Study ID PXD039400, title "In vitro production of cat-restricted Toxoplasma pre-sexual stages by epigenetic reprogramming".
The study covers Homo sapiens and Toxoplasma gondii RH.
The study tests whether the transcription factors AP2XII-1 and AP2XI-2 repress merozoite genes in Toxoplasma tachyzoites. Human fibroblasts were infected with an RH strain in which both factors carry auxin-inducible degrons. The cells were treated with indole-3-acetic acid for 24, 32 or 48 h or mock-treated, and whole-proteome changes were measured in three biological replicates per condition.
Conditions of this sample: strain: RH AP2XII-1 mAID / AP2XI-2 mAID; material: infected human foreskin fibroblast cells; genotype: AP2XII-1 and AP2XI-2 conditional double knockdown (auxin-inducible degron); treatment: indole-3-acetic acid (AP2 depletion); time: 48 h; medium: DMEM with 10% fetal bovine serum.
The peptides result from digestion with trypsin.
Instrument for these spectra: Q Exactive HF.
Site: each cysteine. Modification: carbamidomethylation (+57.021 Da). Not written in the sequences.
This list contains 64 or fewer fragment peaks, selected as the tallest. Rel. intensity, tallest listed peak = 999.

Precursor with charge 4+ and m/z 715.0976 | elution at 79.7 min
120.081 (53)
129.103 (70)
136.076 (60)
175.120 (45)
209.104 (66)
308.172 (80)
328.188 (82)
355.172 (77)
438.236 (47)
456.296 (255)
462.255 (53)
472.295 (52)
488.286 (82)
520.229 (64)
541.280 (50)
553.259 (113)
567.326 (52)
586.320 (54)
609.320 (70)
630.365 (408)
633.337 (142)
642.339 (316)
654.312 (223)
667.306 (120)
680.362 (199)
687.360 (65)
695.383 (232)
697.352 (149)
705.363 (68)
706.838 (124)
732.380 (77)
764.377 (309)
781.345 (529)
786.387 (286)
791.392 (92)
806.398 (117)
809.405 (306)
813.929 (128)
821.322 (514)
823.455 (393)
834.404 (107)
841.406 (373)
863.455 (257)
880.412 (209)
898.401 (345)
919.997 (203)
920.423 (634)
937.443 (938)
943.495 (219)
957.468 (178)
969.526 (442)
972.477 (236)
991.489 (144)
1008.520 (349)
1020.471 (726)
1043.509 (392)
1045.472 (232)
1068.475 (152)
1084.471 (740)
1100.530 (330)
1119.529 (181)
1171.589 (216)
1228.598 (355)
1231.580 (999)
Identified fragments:
y3: 438.236
y4: 553.259
y5: 667.306
y6: 781.345
y7: 880.412
y8: 937.443
y9: 1084.471
b4: 472.295
b6: 630.365
b12 2+: 642.339
b14 2+: 764.377
y1-H2O: 129.103
y8-NH3: 920.423
y9-CH4SO: 1020.471
b12-H2O 2+: 633.337
internal PPKDDT: 654.312
imm. F: 120.081
imm. Y: 136.076
Top hit: KVIMSAPPKDDTPM[Oxidation]FVM[Oxidation]GVNNDQYK, 90%
Molecular formula: C124H197N31O40S3 | Calculated monoisotopic mass: 2856.3496 Da | Precursor mass error: +4.1 ppm | Explained intensity: 37% | Backbone bonds with an ion: 11 of 24 | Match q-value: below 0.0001
Apparently also in the isolation window: LDVIQPNKPLTVGEDNCAR (3+, m/z 713.70): y1 175.120, b3 328.188, y4 520.229, y7 821.322, y11 1231.580